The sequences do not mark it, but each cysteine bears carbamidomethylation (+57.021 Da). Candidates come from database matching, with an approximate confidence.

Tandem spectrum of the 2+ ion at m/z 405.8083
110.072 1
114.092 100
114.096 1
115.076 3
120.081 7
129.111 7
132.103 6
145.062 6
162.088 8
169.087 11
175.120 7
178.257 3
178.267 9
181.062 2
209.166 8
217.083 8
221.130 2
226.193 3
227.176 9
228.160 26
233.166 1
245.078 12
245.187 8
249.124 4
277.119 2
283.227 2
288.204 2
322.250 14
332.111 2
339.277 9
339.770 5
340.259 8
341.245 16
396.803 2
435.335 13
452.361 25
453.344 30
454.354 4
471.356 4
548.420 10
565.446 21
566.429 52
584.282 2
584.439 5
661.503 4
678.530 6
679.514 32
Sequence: LLILLIL (prob. 10%); or LLLLLLL (prob. 10%); or LILLILI (prob. 10%); or ILLLLLL (prob. 10%)
Observed mass: 809.602 Da
Labelled peaks, assuming the first:
y1-H2O 114.09
y1 132.10
b2-H2O 209.17
b2 227.18
y2 245.19
b3-H2O 322.25
b3 340.26
p-H2O++ 396.80
b4-H2O 435.34
b4 453.34
y4 471.36
b5-H2O 548.42
b5 566.43
y5 584.44
b6-H2O 661.50
b6 679.51

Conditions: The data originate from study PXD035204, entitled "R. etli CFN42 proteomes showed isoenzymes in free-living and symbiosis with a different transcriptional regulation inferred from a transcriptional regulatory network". In terms of species, the sample is from Rhizobium etli CFN 42. The sample: strain: CFN42; material: bacteroids from root nodules; setting: symbiosis with Phaseolus vulgaris; time: 18 days post-inoculation. The proteins were cleaved with trypsin. Tandem mass spectra were obtained on LTQ by means of HCD fragmentation.